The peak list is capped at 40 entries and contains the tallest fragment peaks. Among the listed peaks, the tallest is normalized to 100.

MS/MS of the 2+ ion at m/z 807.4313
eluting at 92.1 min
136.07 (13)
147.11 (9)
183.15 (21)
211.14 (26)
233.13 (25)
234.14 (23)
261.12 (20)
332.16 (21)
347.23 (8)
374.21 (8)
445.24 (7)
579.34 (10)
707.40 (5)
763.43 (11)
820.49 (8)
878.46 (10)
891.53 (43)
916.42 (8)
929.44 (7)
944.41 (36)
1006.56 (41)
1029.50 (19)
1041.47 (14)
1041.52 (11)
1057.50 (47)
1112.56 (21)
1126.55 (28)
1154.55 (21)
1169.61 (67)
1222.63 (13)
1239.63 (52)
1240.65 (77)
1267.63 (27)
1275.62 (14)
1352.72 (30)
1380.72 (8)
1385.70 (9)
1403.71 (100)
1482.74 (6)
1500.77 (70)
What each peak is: none
Top hit: unknown

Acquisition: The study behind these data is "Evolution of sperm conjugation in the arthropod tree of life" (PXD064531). Recorded for this sample: organism: Cuerna striata; material: spermatostyles (pooled from several males); extract: SDS-PAGE gel slice, in-gel tryptic digest; fraction: gel slice 4. Digestion enzyme: trypsin. Acquired on Orbitrap Fusion Lumos.